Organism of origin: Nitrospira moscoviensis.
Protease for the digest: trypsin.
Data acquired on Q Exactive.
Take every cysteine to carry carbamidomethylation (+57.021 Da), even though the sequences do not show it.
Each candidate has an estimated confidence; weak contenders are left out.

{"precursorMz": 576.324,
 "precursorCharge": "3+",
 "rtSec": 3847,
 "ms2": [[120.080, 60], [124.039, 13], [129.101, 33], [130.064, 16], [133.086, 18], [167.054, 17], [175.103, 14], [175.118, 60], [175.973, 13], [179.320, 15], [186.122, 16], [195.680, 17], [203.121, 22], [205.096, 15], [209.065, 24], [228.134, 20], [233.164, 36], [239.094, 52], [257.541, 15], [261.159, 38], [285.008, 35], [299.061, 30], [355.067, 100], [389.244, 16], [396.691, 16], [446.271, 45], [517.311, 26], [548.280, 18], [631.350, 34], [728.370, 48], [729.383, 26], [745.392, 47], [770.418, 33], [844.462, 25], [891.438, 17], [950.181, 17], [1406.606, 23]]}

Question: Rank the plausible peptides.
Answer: AWGKVDILVNNAGITR - 99%

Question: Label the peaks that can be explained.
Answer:
  175.118 y1
  186.122 y3-H2O^2
  446.271 y4
  517.311 y5
  631.350 y6
  728.370 y7-NH3
  745.392 y7
  770.418 b7
  844.462 y8

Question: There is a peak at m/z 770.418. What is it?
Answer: It is b7 at m/z 770.418: the first 7 residues (AWGKVDI), charge 1+.

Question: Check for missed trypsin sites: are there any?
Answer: missed=1; after K4.

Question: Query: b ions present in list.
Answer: b7.

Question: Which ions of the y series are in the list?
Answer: y1, y4, y5, y6, y7 and y8.